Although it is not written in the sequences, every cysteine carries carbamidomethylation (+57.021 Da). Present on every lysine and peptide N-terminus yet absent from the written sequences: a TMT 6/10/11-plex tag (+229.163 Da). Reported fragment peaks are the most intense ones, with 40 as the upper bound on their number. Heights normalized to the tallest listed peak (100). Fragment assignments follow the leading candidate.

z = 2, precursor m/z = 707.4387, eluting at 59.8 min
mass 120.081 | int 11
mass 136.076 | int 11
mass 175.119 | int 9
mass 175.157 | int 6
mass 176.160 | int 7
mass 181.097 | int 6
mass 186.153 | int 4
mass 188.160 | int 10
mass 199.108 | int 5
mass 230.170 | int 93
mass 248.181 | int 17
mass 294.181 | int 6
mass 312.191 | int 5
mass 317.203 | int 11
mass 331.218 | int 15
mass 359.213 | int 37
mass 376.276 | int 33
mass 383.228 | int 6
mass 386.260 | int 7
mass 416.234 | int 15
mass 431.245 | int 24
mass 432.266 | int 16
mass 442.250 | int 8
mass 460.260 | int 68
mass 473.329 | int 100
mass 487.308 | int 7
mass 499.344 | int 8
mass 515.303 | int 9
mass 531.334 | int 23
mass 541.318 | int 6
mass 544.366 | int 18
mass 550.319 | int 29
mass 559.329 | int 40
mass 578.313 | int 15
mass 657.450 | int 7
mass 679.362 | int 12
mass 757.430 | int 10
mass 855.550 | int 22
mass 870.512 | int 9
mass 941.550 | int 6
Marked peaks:
473.329	y2
230.170	intact tag
460.260	b2
559.329	b3
359.213	b1
376.276	y1
531.334	a3
855.550	y6
544.366	y3
432.266	a2
331.218	a1
757.430	b5
870.512	b6
442.250	b2-H2O
657.450	y4
294.181	PTL-H2O internal
541.318	b3-H2O
941.550	b7
383.228	PTLA internal
181.097	PT-H2O internal
312.191	PTL internal
199.108	PT internal
First choice: ETVPTLAPK
Posterior probability: 99%
Mods: only the fixed ones
Share of listed intensity explained: 72%
Cleavages seen: 7 of 8
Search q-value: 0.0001
From protein: PEST proteolytic signal-containing nuclear protein (Pcnp, Q6P8I4)
Location: 97-105
Organism: Mus musculus
Precursor neutral mass: 1412.863 Da
Residues whose order the peaks leave open: P4-T5

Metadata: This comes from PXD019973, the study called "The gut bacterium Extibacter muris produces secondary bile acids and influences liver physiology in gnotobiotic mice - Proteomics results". Derived from Mus musculus. Conditions of this sample: material: liver. The proteins underwent trypsin digestion. Spectra from Q Exactive HF.